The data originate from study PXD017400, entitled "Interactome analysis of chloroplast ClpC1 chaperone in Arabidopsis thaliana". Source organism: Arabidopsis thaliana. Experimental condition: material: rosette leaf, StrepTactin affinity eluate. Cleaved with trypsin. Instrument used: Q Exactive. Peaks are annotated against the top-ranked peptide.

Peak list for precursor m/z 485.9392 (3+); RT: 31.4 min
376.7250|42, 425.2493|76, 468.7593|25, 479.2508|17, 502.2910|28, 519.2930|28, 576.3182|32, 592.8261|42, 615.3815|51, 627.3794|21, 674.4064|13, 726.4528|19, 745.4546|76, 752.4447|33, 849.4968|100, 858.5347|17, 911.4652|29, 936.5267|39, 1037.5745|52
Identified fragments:
502.2910,y4
615.3815,y5
752.4447,y6
376.7250,y6^2
849.4968,y7
425.2493,y7^2
936.5267,y8
468.7593,y8^2
1037.5745,y9
519.2930,y9^2
592.8261,y10^2
576.3182,internal-PHLID
Likeliest peptide: TGLFTSPHLIDVR - secure, 99%
Mods: none
Chemical formula: C66H106N18O19
Theoretical neutral mass: 1454.7882 Da
Precursor mass error: +5.2 ppm
Explained intensity: 74%
Bonds covered: 7 of 12
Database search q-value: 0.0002
Neutral mass: 1454.796 Da
Order taken from the database: T1-L3, I10-R13